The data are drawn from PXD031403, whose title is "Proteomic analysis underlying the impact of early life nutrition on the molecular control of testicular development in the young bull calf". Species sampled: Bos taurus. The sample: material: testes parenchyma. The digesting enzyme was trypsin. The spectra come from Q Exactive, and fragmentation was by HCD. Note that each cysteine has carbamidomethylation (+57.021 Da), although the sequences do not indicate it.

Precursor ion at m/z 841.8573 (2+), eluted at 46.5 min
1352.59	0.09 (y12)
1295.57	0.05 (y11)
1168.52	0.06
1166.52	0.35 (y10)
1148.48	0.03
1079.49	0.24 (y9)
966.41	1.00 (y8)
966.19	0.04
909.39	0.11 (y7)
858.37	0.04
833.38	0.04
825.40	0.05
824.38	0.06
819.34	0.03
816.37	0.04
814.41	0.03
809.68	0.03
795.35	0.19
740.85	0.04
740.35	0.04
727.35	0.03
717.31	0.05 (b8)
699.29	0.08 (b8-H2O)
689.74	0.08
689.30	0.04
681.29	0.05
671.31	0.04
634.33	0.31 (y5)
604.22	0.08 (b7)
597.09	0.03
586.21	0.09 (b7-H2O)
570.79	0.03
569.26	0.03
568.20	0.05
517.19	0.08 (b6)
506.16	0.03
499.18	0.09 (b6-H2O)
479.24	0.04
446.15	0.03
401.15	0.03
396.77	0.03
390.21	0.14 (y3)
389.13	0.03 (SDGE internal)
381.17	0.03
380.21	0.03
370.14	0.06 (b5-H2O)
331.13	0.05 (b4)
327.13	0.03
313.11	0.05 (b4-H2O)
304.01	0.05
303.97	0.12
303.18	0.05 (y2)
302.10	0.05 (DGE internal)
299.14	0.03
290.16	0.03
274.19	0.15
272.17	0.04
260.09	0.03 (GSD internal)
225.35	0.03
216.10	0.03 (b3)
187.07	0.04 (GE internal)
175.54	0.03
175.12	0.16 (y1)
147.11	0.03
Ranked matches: {"AGSDGESIGN[+0.9840]CPFSQR": "95%"}
Mods: deamidation on N10; Matched intensity: 64%; Bonds covered: 11 of 15; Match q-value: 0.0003; Neutral mass: 1681.700 Da